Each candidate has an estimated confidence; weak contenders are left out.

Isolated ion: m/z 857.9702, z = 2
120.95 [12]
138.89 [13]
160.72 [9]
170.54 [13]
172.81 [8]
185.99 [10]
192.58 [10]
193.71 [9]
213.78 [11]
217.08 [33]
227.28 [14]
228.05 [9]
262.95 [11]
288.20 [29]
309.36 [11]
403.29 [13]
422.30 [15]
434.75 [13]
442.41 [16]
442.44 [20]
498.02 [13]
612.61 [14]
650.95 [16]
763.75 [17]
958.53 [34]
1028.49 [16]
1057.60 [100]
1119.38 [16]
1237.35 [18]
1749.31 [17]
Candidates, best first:
1) SEVTQLVQTNIVDLR | strong, 90%
Modified residues: none | Molecular formula: C73H127N21O26 | Monoisotopic mass: 1713.9261 Da | Explained intensity: 36% | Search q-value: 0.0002
Marked peaks:
120.95 [12] = ?
138.89 [13] = ?
160.72 [9] = ?
170.54 [13] = ?
172.81 [8] = ?
185.99 [10] = ?
192.58 [10] = ?
193.71 [9] = ?
213.78 [11] = ?
217.08 [33] = b2
227.28 [14] = ?
228.05 [9] = ?
262.95 [11] = ?
288.20 [29] = y2
309.36 [11] = ?
403.29 [13] = ?
422.30 [15] = ?
434.75 [13] = ?
442.41 [16] = ?
442.44 [20] = ?
498.02 [13] = ?
612.61 [14] = ?
650.95 [16] = ?
763.75 [17] = ?
958.53 [34] = y8
1028.49 [16] = ?
1057.60 [100] = y9
1119.38 [16] = ?
1237.35 [18] = ?
1749.31 [17] = ?

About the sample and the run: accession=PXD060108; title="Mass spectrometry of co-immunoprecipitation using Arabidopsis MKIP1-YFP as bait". Taxonomy: Arabidopsis thaliana. Conditions of this sample: strain: Col-0; extract: anti-YFP co-immunoprecipitate. Protease: trypsin. What were the spectra measured on? Q Exactive. The software merged each recognised isotope cluster into one peak at charge 1.